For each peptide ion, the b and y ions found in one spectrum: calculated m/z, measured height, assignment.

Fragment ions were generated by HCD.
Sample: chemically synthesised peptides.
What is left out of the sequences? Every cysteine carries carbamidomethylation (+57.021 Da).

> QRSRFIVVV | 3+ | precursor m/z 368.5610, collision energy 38
[118.086,563] "y(1)+"
[217.155,43] "y(2)+"
[264.654,999] "b(4)++"
[338.188,613] "b(5)++"
[394.730,459] "b(6)++"
[444.264,155] "b(7)++"
[788.453,120] "b(6)+"
[887.521,57] "b(7)+"

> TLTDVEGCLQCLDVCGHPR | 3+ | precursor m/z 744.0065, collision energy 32
[175.119,105] "y(1)+"
[215.139,999] "b(2)+"
[272.172,638] "y(2)+"
[313.645,28] "y(5)++"
[316.187,75] "b(3)+"
[363.179,29] "y(6)++"
[409.231,79] "y(3)+"
[431.214,136] "b(4)+"
[466.252,178] "y(4)+"
[477.235,27] "y(8)++"
[530.282,52] "b(5)+"
[557.250,42] "y(9)++"
[621.279,65] "y(10)++"
[626.283,349] "y(5)+"
[677.821,93] "y(11)++"
[725.351,288] "y(6)+"
[757.837,82] "y(12)++"
[786.347,368] "y(13)++"
[840.378,424] "y(7)+"
[850.869,298] "y(14)++"
[900.403,152] "y(15)++"
[953.462,246] "y(8)+"
[957.916,154] "y(16)++"
[1008.440,413] "y(17)++"
[1113.493,401] "y(9)+"
[1241.551,223] "y(10)+"
[1354.635,71] "y(11)+"
[1514.666,33] "y(12)+"
[1571.688,63] "y(13)+"

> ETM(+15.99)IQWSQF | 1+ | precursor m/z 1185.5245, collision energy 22
[294.145,37] "y(2)+"
[378.133,108] "b(3)+"
[381.177,28] "y(3)+"
[491.217,161] "b(4)+"
[567.256,248] "y(4)+"
[619.276,505] "b(5)+"
[695.315,401] "y(5)+"
[805.355,999] "b(6)+"
[808.399,122] "y(6)+"
[892.387,472] "b(7)+"
[955.434,49] "y(7)+"
[1020.445,448] "b(8)+"

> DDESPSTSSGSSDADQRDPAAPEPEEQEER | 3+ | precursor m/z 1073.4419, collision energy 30
[175.119,278] "y(1)+"
[231.061,68] "b(2)+"
[304.162,246] "y(2)+"
[360.104,138] "b(3)+"
[433.204,34] "y(3)+"
[447.136,418] "b(4)+"
[458.704,220] "y(7)++"
[544.189,37] "b(5)+"
[561.263,158] "y(4)+"
[571.752,285] "y(9)++"
[607.270,66] "y(10)++"
[631.221,62] "b(6)+"
[690.305,135] "y(5)+"
[691.315,143] "y(12)++"
[819.300,95] "b(8)+"
[826.879,63] "y(14)++"
[890.908,883] "y(15)++"
[906.332,82] "b(9)+"
[916.401,871] "y(7)+"
[948.422,135] "y(16)++"
[983.940,326] "y(17)++"
[1041.454,101] "y(18)++"
[1045.443,68] "y(8)+"
[1084.970,147] "y(19)++"
[1128.486,140] "y(20)++"
[1142.496,999] "y(9)+"
[1156.997,334] "y(21)++"
[1200.513,350] "y(22)++"
[1213.533,197] "y(10)+"
[1244.029,148] "y(23)++"
[1294.553,240] "y(24)++"
[1338.069,53] "y(25)++"
[1381.623,538] "y(12)+"
[1386.595,326] "y(26)++"

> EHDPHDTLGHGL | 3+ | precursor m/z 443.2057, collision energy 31
[132.102,684] "y(1)+"
[189.123,296] "y(2)+"
[267.109,527] "b(2)+"
[326.182,338] "y(3)+"
[382.136,999] "b(3)+"
[383.204,360] "y(4)+"
[425.214,866] "y(8)++"
[473.741,712] "y(9)++"
[597.336,221] "y(6)+"
[712.362,527] "y(7)+"
[849.421,205] "y(8)+"

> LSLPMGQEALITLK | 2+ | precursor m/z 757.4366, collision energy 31
[147.113,55] "y(1)+"
[201.123,87] "b(2)+"
[260.197,43] "y(2)+"
[361.245,114] "y(3)+"
[474.329,63] "y(4)+"
[552.310,11] "y(10)++"
[587.413,55] "y(5)+"
[600.836,999] "y(11)++"
[657.378,191] "y(12)++"
[658.450,59] "y(6)+"
[787.492,77] "y(7)+"
[915.551,41] "y(8)+"
[972.572,392] "y(9)+"
[1103.613,192] "y(10)+"
[1200.666,500] "y(11)+"

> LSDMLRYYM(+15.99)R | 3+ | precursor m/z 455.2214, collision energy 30
[175.119,117] "y(1)+"
[201.123,95] "b(2)+"
[316.150,9] "b(3)+"
[459.237,31] "y(6)++"
[485.218,10] "y(3)+"
[524.757,223] "y(7)++"
[582.270,318] "y(8)++"
[625.786,999] "y(9)++"
[648.281,33] "y(4)+"

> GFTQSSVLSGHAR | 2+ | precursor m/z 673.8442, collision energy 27
[175.119,79] "y(1)+"
[205.097,181] "b(2)+"
[246.156,73] "y(2)+"
[306.145,173] "b(3)+"
[383.215,51] "y(3)+"
[434.203,40] "b(4)+"
[440.236,235] "y(4)+"
[457.246,36] "y(9)++"
[521.275,148] "y(10)++"
[527.268,525] "y(5)+"
[571.799,547] "y(11)++"
[608.267,36] "b(6)+"
[640.353,731] "y(6)+"
[645.333,42] "y(12)++"
[707.336,49] "b(7)+"
[739.421,326] "y(7)+"
[820.420,31] "b(8)+"
[826.453,572] "y(8)+"
[907.452,19] "b(9)+"
[913.485,999] "y(9)+"
[1041.544,278] "y(10)+"
[1101.532,35] "b(11)+"
[1142.591,125] "y(11)+"
[1172.569,33] "b(12)+"

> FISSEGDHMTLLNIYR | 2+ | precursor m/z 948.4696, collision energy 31
[175.119,443] "y(1)+"
[261.160,354] "b(2)+"
[338.182,289] "y(2)+"
[348.192,101] "b(3)+"
[565.309,309] "y(4)+"
[580.816,147] "y(9)++"
[666.840,137] "y(11)++"
[678.393,343] "y(5)+"
[731.361,79] "y(12)++"
[774.877,283] "y(13)++"
[791.477,258] "y(6)+"
[818.393,999] "y(14)++"
[873.374,221] "b(8)+"
[874.935,159] "y(15)++"
[892.525,765] "y(7)+"
[1004.414,100] "b(9)+"
[1023.566,697] "y(8)+"
[1105.462,94] "b(10)+"
[1160.625,517] "y(9)+"
[1218.546,125] "b(11)+"
[1275.651,170] "y(10)+"
[1332.673,437] "y(11)+"
[1461.715,190] "y(12)+"
[1548.748,129] "y(13)+"
[1635.780,357] "y(14)+"

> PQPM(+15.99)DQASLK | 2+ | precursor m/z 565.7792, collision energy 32
[147.113,85] "y(1)+"
[226.119,817] "b(2)+"
[260.197,27] "y(2)+"
[347.229,35] "y(3)+"
[418.266,38] "y(4)+"
[453.223,366] "y(8)++"
[517.253,16] "y(9)++"
[546.325,73] "y(5)+"
[585.234,16] "b(5)+"
[661.352,68] "y(6)+"
[808.387,41] "y(7)+"
[871.361,16] "b(8)+"
[905.440,999] "y(8)+"

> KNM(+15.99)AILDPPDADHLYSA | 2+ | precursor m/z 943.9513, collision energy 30
[243.145,30] "b(2)+"
[340.150,27] "y(3)+"
[390.181,45] "b(3)+"
[461.218,65] "b(4)+"
[574.302,162] "b(5)+"
[590.293,102] "y(5)+"
[649.308,18] "b(12)++"
[687.386,135] "b(6)+"
[705.320,20] "y(6)+"
[717.838,323] "b(13)++"
[774.380,243] "b(14)++"
[776.357,38] "y(7)+"
[802.413,817] "b(7)+"
[855.911,150] "b(15)++"
[891.384,44] "y(8)+"
[988.437,51] "y(9)+"
[1085.490,999] "y(10)+"
[1200.517,45] "y(11)+"
[1297.609,59] "b(12)+"
[1313.601,56] "y(12)+"

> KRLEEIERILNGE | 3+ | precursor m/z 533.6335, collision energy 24
[148.060,480] "y(1)+"
[205.082,415] "y(2)+"
[264.169,17] "b(4)++"
[319.125,153] "y(3)+"
[328.690,50] "b(5)++"
[385.232,92] "b(6)++"
[432.209,25] "y(4)+"
[449.753,42] "b(7)++"
[527.804,122] "b(8)++"
[584.346,141] "b(9)++"
[640.888,621] "b(10)++"
[656.373,84] "b(5)+"
[697.909,996] "b(11)++"
[701.394,41] "y(6)+"
[726.420,999] "b(12)++"
[735.899,40] "y(12)++"
[830.437,78] "y(7)+"
[943.521,21] "y(8)+"

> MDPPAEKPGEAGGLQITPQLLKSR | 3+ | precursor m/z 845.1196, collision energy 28
[175.119,90] "y(1)+"
[247.075,188] "b(2)+"
[262.151,73] "y(2)+"
[344.127,58] "b(3)+"
[390.246,64] "y(3)+"
[421.266,359] "y(7)++"
[471.790,282] "y(8)++"
[503.330,58] "y(4)+"
[512.217,46] "b(5)+"
[528.332,76] "y(9)++"
[592.362,119] "y(10)++"
[616.414,41] "y(5)+"
[619.280,37] "b(13)++"
[641.260,101] "b(6)+"
[675.822,36] "b(14)++"
[705.925,38] "y(13)++"
[739.851,98] "b(15)++"
[741.444,50] "y(14)++"
[796.393,84] "b(16)++"
[841.525,999] "y(7)+"
[846.917,67] "b(17)++"
[883.002,364] "y(17)++"
[942.573,619] "y(8)+"
[947.049,133] "y(18)++"
[1047.089,66] "y(20)++"
[1055.657,325] "y(9)+"
[1095.616,323] "y(21)++"
[1183.716,154] "y(10)+"
[1350.636,61] "b(14)+"

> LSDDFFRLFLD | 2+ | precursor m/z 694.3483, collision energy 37
[134.045,295] "y(1)+"
[201.123,658] "b(2)+"
[247.129,323] "y(2)+"
[431.177,127] "b(4)+"
[663.382,257] "y(5)+"
[810.451,537] "y(6)+"
[881.415,570] "b(7)+"
[957.519,999] "y(7)+"
[994.499,178] "b(8)+"
[1072.546,910] "y(8)+"
[1141.568,349] "b(9)+"
[1187.573,621] "y(9)+"
[1274.605,860] "y(10)+"